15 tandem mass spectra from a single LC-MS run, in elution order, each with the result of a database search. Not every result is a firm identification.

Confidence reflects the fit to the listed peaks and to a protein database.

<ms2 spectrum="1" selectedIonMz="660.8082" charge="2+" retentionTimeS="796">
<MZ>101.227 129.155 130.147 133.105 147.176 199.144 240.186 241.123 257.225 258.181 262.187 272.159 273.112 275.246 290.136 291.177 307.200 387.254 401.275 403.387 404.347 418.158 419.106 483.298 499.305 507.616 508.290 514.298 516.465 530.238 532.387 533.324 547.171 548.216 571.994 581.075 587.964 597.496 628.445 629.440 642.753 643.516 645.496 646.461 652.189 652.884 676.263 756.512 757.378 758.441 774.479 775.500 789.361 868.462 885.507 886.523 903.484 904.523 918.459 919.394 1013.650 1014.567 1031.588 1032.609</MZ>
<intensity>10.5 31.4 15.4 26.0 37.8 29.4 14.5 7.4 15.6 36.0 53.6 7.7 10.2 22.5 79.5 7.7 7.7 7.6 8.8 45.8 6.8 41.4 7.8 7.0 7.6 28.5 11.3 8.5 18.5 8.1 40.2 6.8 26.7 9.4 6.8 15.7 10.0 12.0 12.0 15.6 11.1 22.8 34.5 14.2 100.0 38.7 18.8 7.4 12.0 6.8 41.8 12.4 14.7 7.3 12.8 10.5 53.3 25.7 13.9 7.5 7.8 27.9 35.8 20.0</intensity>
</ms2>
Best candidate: C(+57.02)EQEELEKQK (prob. 0.60)
Precursor neutral mass: 1319.602 Da
Matched peaks: y(4)-H2O = 514.30; b(4) = 547.17; y(7) = 903.48

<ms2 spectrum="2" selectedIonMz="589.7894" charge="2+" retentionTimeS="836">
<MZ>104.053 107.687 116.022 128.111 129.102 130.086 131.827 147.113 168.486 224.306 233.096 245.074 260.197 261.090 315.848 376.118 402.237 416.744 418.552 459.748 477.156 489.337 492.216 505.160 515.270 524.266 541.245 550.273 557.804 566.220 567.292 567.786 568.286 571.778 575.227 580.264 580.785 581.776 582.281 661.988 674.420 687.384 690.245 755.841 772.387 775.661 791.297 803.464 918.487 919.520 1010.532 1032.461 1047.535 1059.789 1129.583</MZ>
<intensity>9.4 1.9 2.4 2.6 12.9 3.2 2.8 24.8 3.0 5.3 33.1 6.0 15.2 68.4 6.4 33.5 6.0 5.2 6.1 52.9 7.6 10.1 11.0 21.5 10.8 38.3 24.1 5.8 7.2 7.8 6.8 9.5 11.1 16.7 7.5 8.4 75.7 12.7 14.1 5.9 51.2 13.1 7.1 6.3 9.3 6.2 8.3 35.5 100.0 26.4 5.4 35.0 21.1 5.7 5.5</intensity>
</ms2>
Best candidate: MEDEGQTKIK (prob. 0.99)
Molecular formula: C48H83N13O19S; Precursor neutral mass: 1177.564 Da
Matched peaks: immonium M = 104.05; y(1)-H2O = 129.10; y(1)-NH3 = 130.09; y(1) = 147.11; a(2) = 233.10; int(ED) = 245.07; y(2) = 260.20; b(2) = 261.09; b(3) = 376.12; y(7)^2 = 402.24; y(8)^2 = 459.75; y(4) = 489.34; b(4) = 505.16; y(9)-H2O^2 = 515.27; y(9)^2 = 524.27; precursor-H2O^2 = 580.79; y(6) = 674.42; b(6) = 690.25; b(7) = 791.30; y(7) = 803.46; y(8) = 918.49; b(9) = 1032.46; y(9) = 1047.54

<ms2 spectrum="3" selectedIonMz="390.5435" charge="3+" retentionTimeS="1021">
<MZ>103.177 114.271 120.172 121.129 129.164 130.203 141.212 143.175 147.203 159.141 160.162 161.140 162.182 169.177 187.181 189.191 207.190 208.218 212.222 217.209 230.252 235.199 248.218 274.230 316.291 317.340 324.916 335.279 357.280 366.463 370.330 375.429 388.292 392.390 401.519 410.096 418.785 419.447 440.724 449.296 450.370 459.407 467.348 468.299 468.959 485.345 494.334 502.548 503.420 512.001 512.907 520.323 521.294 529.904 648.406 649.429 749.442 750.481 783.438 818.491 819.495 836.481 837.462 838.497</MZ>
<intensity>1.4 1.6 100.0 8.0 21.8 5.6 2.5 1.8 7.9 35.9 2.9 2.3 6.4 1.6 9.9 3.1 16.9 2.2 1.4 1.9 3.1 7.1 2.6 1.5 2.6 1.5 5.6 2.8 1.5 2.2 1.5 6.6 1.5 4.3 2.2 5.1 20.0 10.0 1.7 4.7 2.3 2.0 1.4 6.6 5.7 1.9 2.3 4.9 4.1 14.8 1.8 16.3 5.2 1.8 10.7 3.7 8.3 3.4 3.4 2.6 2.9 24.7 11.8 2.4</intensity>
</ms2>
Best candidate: FSVSTKANSTK (prob. 0.60)
Precursor neutral mass: 1168.609 Da
Matched peaks: nothing assigned

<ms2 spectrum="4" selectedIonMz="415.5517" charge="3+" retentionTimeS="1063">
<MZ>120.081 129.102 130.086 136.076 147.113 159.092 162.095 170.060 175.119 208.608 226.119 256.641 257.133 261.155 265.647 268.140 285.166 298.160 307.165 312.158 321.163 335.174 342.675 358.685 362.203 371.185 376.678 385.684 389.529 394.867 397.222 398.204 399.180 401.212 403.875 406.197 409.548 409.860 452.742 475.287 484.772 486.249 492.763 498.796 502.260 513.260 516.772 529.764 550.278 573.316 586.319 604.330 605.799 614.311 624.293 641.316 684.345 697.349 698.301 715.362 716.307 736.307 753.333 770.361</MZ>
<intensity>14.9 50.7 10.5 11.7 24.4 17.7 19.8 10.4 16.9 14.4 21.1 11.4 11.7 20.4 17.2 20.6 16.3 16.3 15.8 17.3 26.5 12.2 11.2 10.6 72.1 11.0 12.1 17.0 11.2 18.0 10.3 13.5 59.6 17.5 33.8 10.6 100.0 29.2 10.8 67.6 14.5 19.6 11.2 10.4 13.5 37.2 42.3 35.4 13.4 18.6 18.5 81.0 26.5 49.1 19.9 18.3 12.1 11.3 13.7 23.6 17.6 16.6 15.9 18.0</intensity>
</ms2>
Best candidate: QRMPQEITNK (prob. 0.99)
Molecular formula: C51H89N17O17S; Precursor neutral mass: 1243.633 Da
Matched peaks: y(1)-H2O = 129.10; y(1)-NH3 = 130.09; y(1) = 147.11; b(3)^2 = 208.61; int(PQ) = 226.12; b(4)^2 = 257.13; y(2) = 261.16; b(2)-NH3 = 268.14; b(2) = 285.17; b(5)-H2O^2 = 312.16; b(5)^2 = 321.16; y(3) = 362.20; b(6)-H2O^2 = 376.68; b(6)^2 = 385.68; b(3)-NH3 = 399.18; precursor-H2O^3 = 409.55; y(4) = 475.29; b(4) = 513.26; y(9)-NH3^2 = 550.28; y(5)-H2O = 586.32; y(5) = 604.33; b(5)-NH3 = 624.29; b(5) = 641.32; y(6)-NH3 = 715.36; b(6)-NH3 = 753.33; b(6) = 770.36

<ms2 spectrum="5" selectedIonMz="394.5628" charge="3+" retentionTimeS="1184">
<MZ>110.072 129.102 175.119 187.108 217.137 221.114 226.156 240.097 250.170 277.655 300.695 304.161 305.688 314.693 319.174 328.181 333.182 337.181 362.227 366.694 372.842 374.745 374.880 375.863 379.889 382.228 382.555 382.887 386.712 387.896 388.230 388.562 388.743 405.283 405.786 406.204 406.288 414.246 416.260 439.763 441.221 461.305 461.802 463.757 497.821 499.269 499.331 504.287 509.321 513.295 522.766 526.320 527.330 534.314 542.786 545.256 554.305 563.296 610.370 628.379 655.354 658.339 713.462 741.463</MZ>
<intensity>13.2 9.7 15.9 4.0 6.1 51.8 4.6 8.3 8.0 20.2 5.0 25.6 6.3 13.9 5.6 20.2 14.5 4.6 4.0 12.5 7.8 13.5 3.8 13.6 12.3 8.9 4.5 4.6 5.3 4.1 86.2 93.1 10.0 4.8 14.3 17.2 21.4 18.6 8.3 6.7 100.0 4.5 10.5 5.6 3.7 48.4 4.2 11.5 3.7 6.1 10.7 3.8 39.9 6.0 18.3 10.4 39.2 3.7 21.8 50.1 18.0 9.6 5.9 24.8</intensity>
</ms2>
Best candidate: VRASITLHER (prob. 0.99)
Molecular formula: C50H88N18O15; Precursor neutral mass: 1180.667 Da
Matched peaks: immonium H = 110.07; y(1) = 175.12; y(3)^2 = 221.11; y(4)^2 = 277.66; y(2) = 304.16; b(6)-H2O^2 = 305.69; b(6)^2 = 314.69; y(5)-H2O^2 = 319.17; y(5)^2 = 328.18; b(7)-H2O^2 = 362.23; precursor-H2O^3 = 388.56; b(4) = 414.25; b(8)^2 = 439.76; y(3) = 441.22; y(8)^2 = 463.76; b(9)^2 = 504.29; b(5)-H2O = 509.32; b(5) = 527.33; y(4) = 554.31; b(6)-H2O = 610.37; b(6) = 628.38; y(5) = 655.35; b(7) = 741.46

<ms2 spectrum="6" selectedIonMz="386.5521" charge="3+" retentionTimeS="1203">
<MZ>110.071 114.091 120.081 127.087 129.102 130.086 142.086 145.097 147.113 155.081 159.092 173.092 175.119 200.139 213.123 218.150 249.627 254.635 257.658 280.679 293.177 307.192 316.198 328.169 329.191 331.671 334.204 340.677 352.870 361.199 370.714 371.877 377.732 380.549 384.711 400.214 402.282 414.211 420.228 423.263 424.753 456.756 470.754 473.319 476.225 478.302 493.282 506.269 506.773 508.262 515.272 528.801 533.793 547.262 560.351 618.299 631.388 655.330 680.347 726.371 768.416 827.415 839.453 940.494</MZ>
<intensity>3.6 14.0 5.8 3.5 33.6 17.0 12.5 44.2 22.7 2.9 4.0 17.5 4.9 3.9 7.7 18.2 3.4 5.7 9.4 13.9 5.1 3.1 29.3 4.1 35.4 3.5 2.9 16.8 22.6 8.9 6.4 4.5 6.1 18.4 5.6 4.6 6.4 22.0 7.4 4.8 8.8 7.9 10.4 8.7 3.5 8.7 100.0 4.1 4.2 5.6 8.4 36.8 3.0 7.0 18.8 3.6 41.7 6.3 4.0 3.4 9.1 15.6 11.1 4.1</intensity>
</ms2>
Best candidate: TAHRVDFIAK (prob. 0.99)
Molecular formula: C52H84N16O14; Precursor neutral mass: 1156.634 Da
Matched peaks: immonium H = 110.07; immonium F = 120.08; y(1)-H2O = 129.10; y(1)-NH3 = 130.09; a(2) = 145.10; y(1) = 147.11; b(2)-H2O = 155.08; b(2) = 173.09; y(2)-H2O = 200.14; y(2) = 218.15; y(8)^3 = 329.19; b(6)-H2O^2 = 331.67; b(6)^2 = 340.68; y(9)^3 = 352.87; precursor-H2O^3 = 380.55; b(7)^2 = 414.21; y(7)^2 = 424.75; b(8)^2 = 470.75; y(4) = 478.30; y(8)^2 = 493.28; b(9)^2 = 506.27; b(9)^2 isotope = 506.77; int(HRVD) = 508.26; y(9)^2 = 528.80; b(6) = 680.35; b(7) = 827.42; b(8) = 940.49

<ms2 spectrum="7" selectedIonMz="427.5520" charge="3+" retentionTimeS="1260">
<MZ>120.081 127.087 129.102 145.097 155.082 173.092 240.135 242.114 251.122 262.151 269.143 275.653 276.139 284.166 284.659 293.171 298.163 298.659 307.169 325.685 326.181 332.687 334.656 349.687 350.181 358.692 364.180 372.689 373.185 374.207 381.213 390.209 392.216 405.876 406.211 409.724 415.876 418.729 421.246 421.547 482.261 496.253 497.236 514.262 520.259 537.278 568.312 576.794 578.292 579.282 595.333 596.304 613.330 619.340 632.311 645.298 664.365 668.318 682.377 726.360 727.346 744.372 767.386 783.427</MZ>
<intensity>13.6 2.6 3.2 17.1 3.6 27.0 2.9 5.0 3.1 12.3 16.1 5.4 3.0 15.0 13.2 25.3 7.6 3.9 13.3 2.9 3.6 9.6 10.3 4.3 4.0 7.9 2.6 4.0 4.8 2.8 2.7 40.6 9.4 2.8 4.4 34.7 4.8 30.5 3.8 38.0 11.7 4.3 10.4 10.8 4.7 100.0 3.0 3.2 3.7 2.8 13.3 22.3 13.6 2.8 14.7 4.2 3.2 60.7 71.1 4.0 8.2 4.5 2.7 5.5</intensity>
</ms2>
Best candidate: QKQEVMFQSR (prob. 0.99)
Molecular formula: C54H89N17O17S; Precursor neutral mass: 1279.634 Da
Matched peaks: b(2)-H2O^2 = 120.08; b(2)-NH3 = 240.14; y(2) = 262.15; y(4)^2 = 269.14; b(5)-H2O^2 = 298.16; b(5)-NH3^2 = 298.66; b(5)^2 = 307.17; b(6)-NH3^2 = 364.18; b(6)^2 = 372.69; y(3)-NH3 = 373.19; y(3) = 390.21; precursor-H2O^3 = 421.55; b(4)-H2O = 496.25; b(4)-NH3 = 497.24; b(4) = 514.26; y(4) = 537.28; y(9)^2 = 576.79; b(5)-NH3 = 596.30; b(5) = 613.33; y(5) = 668.32; b(6)-H2O = 726.36; b(6)-NH3 = 727.35; b(6) = 744.37; y(6) = 767.39

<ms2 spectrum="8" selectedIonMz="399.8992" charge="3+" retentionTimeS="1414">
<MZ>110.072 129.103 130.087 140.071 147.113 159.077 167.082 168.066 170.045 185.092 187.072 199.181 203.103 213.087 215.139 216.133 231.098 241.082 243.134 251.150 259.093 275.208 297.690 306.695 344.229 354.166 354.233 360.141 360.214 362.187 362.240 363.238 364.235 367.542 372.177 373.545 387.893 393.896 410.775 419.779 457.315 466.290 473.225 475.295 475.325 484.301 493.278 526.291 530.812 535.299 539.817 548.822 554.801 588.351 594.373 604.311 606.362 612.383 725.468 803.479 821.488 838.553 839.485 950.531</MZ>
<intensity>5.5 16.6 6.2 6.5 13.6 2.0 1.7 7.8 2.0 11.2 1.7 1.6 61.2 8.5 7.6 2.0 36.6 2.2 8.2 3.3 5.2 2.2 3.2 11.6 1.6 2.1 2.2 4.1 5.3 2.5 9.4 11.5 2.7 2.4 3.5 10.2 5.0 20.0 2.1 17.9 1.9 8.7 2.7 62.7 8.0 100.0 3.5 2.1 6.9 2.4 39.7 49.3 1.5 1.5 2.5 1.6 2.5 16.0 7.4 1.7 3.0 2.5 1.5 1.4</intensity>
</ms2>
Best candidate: TEELIHLSKK (prob. 0.99)
Molecular formula: C53H92N14O17; Precursor neutral mass: 1196.676 Da
Matched peaks: immonium H = 110.07; y(1)-H2O = 129.10; y(1)-NH3 = 130.09; y(1) = 147.11; a(2) = 203.10; b(2)-H2O = 213.09; int(EL-CO) = 215.14; int(SK) = 216.13; b(2) = 231.10; int(EE-H2O) = 241.08; int(EL) = 243.13; int(IH) = 251.15; int(EE) = 259.09; y(2) = 275.21; y(5)-H2O^2 = 297.69; y(5)^2 = 306.70; y(3)-H2O = 344.23; int(EEL-H2O) = 354.17; y(6)-H2O^2 = 354.23; b(3) = 360.14; b(6)^2 = 362.19; y(3) = 362.24; y(6)^2 = 363.24; int(LIH) = 364.24; int(EEL) = 372.18; precursor-H2O^3 = 393.90; y(7)-H2O^2 = 410.78; y(7)^2 = 419.78; y(4)-H2O = 457.32; b(4) = 473.23; y(8)-H2O^2 = 475.30; y(4) = 475.33; y(8)^2 = 484.30; int(ELIH) = 493.28; b(9)^2 = 526.29; y(9)-H2O^2 = 539.82; y(9)^2 = 548.82; y(5)-H2O = 594.37; y(5) = 612.38; y(6) = 725.47; y(7) = 838.55

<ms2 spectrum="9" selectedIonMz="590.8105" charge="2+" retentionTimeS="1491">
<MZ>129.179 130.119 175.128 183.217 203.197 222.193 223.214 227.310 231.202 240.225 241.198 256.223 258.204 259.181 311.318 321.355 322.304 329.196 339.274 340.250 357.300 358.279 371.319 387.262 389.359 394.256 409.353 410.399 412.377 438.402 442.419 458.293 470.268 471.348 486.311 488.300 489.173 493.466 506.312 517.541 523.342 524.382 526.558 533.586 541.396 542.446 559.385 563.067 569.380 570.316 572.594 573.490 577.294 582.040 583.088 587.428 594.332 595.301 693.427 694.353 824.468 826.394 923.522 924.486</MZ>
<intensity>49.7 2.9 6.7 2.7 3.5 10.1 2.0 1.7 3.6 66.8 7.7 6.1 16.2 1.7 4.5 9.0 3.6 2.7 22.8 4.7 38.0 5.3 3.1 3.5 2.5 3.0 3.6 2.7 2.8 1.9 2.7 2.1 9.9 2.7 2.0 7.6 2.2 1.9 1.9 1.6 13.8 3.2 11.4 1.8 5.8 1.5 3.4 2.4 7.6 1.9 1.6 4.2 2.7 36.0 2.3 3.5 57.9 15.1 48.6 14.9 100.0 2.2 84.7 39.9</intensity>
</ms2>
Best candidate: EKVMVANSFR (prob. 0.60)
Precursor neutral mass: 1179.606 Da
Matched peaks: nothing assigned

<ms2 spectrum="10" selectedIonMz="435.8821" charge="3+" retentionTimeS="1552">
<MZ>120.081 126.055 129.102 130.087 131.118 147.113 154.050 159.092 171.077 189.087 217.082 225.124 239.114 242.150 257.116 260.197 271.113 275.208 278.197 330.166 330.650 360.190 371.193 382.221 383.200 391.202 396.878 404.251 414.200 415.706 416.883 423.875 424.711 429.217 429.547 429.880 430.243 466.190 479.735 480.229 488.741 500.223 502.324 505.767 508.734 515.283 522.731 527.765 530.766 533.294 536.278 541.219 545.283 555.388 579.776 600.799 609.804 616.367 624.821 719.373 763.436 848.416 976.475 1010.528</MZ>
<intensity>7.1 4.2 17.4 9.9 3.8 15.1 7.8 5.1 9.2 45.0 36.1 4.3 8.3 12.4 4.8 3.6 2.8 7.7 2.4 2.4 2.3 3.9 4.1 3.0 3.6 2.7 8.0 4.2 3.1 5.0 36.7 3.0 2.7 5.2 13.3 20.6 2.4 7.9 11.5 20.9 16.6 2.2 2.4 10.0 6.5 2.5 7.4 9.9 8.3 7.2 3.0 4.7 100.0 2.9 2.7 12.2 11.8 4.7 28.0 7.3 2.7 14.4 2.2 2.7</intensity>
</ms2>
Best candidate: SELQEWEEKK (prob. 0.99)
Molecular formula: C57H88N14O21; Precursor neutral mass: 1304.624 Da
Matched peaks: y(1)-H2O = 129.10; y(1)-NH3 = 130.09; y(1) = 147.11; immonium W = 159.09; a(2) = 189.09; b(2) = 217.08; int(LQ) = 242.15; y(2) = 275.21; b(3) = 330.17; y(5)^2 = 360.19; int(ELQ) = 371.19; y(3) = 404.25; y(6)-H2O^2 = 415.71; y(6)^2 = 424.71; precursor-H2O^3 = 429.88; y(7)-H2O^2 = 479.74; y(7)-NH3^2 = 480.23; y(7)^2 = 488.74; y(4)-H2O = 515.28; y(4) = 533.29; y(8)-H2O^2 = 536.28; y(8)^2 = 545.28; y(9)-H2O^2 = 600.80; y(9)^2 = 609.80; y(5) = 719.37; y(6) = 848.42; y(7) = 976.48
Apparently also in the isolation window: DKC(+57.02)HFNEILK [z=3] - y(2) = 260.20; y(4) = 502.32; b(4) = 541.22; y(5) = 616.37; y(6) = 763.44

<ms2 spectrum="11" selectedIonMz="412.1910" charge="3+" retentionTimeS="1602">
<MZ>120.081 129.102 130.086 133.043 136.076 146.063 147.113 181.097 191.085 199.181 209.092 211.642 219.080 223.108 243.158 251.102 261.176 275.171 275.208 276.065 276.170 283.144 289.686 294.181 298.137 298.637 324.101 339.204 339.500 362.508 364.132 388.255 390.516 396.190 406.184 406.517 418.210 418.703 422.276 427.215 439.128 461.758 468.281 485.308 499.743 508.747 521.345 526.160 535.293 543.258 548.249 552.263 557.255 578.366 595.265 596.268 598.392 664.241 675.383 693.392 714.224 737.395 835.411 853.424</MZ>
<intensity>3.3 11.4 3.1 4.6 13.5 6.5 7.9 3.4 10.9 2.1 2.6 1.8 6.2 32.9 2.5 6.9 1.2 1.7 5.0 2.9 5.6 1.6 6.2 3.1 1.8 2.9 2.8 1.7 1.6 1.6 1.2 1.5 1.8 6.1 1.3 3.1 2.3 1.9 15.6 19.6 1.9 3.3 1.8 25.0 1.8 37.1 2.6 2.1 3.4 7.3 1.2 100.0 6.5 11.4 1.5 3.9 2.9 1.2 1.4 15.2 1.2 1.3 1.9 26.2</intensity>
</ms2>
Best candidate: MSYC(+57.02)DGVFKK (prob. 0.99)
Molecular formula: C54H83N13O16S2; Precursor neutral mass: 1233.551 Da
Matched peaks: immonium F = 120.08; y(1)-H2O = 129.10; y(1)-NH3 = 130.09; immonium C(cam) = 133.04; immonium Y = 136.08; y(1) = 147.11; a(2) = 191.09; y(3)^2 = 211.64; b(2) = 219.08; int(SY-CO) = 223.11; int(SY) = 251.10; y(4)^2 = 261.18; y(2) = 275.21; int(C(+57.02)D) = 276.07; int(FK) = 276.17; y(5)^2 = 289.69; int(YC(+57.02)) = 324.10; y(8)^3 = 339.50; b(3)-H2O = 364.13; precursor-H2O^3 = 406.18; precursor-NH3^3 = 406.52; y(7)-H2O^2 = 418.21; y(7)-NH3^2 = 418.70; y(3) = 422.28; y(7)^2 = 427.22; int(YC(+57.02)D) = 439.13; y(8)-H2O^2 = 499.74; y(8)^2 = 508.75; y(4) = 521.35; int(SYC(+57.02)D) = 526.16; y(9)-H2O^2 = 543.26; y(9)^2 = 552.26; y(5) = 578.37; y(6)-H2O = 675.38; y(6) = 693.39; b(6) = 714.22; y(7)-H2O = 835.41; y(7) = 853.42

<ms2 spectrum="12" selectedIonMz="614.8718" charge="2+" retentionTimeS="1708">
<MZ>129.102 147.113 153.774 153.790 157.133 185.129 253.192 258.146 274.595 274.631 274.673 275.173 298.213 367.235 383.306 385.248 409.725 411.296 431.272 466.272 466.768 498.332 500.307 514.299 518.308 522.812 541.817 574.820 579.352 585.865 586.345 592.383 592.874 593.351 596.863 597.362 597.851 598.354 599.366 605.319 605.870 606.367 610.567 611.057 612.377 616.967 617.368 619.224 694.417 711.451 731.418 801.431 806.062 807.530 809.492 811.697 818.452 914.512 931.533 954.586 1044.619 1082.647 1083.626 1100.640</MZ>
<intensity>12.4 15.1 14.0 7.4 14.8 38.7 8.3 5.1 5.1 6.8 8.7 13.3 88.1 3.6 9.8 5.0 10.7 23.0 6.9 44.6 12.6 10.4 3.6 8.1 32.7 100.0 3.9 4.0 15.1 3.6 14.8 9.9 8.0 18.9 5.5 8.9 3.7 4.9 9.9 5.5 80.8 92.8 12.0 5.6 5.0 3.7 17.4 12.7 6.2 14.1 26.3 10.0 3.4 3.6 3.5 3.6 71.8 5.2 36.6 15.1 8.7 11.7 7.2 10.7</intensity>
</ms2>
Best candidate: ALLLSNVSRQK (prob. 0.99)
Molecular formula: C53H97N17O16; Precursor neutral mass: 1227.729 Da
Matched peaks: y(1)-H2O = 129.10; y(1) = 147.11; a(2) = 157.13; b(2) = 185.13; y(2)-NH3 = 258.15; y(2) = 275.17; b(3) = 298.21; y(7)^2 = 409.73; b(4) = 411.30; y(3) = 431.27; y(8)^2 = 466.27; b(5) = 498.33; y(9)-NH3^2 = 514.30; y(4) = 518.31; y(9)^2 = 522.81; b(10)^2 = 541.82; y(10)^2 = 579.35; y(5)-H2O = 599.37; precursor-H2O^2 = 605.87; precursor-NH3^2 = 606.37; b(6) = 612.38; y(5) = 617.37; b(7)-NH3 = 694.42; b(7) = 711.45; y(6) = 731.42; y(7)-NH3 = 801.43; y(7) = 818.45; y(8)-NH3 = 914.51; y(8) = 931.53; b(9) = 954.59; y(9) = 1044.62; b(10) = 1082.65

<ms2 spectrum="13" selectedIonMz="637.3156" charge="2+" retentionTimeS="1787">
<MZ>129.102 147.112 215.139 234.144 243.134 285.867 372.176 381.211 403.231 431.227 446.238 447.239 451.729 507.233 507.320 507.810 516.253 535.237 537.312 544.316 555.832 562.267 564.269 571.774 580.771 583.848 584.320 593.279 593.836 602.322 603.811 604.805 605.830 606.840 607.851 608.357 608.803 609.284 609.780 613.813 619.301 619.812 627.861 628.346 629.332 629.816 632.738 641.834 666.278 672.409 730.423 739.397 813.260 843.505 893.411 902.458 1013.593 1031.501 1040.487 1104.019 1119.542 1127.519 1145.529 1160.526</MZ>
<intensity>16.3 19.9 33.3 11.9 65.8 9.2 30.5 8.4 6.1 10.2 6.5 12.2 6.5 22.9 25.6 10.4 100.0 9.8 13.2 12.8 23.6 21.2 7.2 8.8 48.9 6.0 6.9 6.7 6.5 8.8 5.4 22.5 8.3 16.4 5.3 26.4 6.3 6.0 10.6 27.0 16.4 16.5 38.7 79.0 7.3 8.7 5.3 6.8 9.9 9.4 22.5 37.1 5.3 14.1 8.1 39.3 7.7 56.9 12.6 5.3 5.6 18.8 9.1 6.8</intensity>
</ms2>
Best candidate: LEEYMARFSK (prob. 0.99)
Molecular formula: C57H88N14O17S; Precursor neutral mass: 1272.617 Da
Matched peaks: y(1)-H2O = 129.10; y(1) = 147.11; a(2) = 215.14; y(2) = 234.14; b(2) = 243.13; b(3) = 372.18; y(3) = 381.21; y(7)^2 = 451.73; y(8)^2 = 516.25; b(4) = 535.24; y(4) = 537.31; b(9)^2 = 564.27; y(9)-H2O^2 = 571.77; y(9)^2 = 580.77; y(5) = 608.36; b(5) = 666.28; y(6) = 739.40; b(7) = 893.41; y(7) = 902.46; y(8) = 1031.50; b(8) = 1040.49; b(9) = 1127.52; y(9) = 1160.53

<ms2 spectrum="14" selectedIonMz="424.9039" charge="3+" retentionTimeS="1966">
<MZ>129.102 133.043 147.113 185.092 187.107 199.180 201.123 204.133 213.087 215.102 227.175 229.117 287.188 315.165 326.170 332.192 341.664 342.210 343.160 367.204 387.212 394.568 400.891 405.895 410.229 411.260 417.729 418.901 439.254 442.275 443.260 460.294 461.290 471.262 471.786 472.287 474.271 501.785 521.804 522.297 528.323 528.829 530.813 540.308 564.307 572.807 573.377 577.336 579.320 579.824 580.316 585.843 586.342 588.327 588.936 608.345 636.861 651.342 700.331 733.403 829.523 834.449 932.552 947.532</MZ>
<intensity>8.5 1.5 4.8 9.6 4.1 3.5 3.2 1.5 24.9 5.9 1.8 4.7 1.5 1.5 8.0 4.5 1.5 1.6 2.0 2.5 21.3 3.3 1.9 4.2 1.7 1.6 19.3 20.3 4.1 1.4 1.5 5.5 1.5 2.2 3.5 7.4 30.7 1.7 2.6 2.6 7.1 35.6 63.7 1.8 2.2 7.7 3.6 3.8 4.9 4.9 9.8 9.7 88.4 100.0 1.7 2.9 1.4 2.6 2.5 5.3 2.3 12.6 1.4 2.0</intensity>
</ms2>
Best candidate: PDLITC(+57.02)LKQGK (prob. 0.99)
Molecular formula: C55H97N15O17S; Precursor neutral mass: 1271.690 Da
Matched peaks: y(1)-H2O = 129.10; immonium C(cam) = 133.04; y(1) = 147.11; a(2) = 185.09; y(2)-NH3 = 187.11; int(LI-CO) = 199.18; int(DL-CO) = 201.12; y(2) = 204.13; b(2) = 213.09; int(LI) = 227.18; int(DL) = 229.12; y(5)^2 = 287.19; y(3)-NH3 = 315.17; b(3) = 326.17; y(3) = 332.19; y(6)^2 = 367.20; a(4) = 411.26; y(7)^2 = 417.73; precursor-H2O^3 = 418.90; b(4) = 439.25; y(4)-H2O = 442.28; y(4)-NH3 = 443.26; y(4) = 460.29; b(8)^2 = 471.26; y(8)^2 = 474.27; y(9)-H2O^2 = 521.80; b(5)-H2O = 522.30; y(9)^2 = 530.81; b(5) = 540.31; y(5) = 573.38; y(10)-H2O^2 = 579.32; y(10)-H2O^2 isotope = 579.82; y(10)^2 = 588.33; b(6) = 700.33; y(6) = 733.40; y(7) = 834.45; y(8) = 947.53

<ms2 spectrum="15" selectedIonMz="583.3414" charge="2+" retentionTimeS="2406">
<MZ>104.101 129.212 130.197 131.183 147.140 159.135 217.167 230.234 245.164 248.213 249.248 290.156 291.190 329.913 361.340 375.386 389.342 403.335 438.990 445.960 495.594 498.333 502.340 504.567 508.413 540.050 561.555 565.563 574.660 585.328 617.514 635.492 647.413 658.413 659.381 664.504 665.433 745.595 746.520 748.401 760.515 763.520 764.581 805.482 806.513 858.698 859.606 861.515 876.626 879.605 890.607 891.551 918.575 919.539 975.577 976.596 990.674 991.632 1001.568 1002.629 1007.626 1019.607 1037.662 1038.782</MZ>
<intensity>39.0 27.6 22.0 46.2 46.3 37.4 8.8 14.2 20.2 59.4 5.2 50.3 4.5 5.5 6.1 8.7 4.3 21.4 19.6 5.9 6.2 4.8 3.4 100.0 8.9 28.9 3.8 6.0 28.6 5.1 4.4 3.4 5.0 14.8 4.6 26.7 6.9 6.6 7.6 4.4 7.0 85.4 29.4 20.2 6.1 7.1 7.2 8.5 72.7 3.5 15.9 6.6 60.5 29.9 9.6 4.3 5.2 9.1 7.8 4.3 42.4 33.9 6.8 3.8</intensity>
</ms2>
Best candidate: SAMIVRFLTK (prob. 0.60)
Precursor neutral mass: 1164.668 Da
Matched peaks: b(9)-H2O = 1001.57; y(8) = 1007.63

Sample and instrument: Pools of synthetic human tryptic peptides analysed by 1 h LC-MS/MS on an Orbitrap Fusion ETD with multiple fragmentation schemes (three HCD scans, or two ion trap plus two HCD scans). Sample conditions: run type: standard. The experiment used HCD for fragmentation. No biological sample was used; the peptides were synthesised.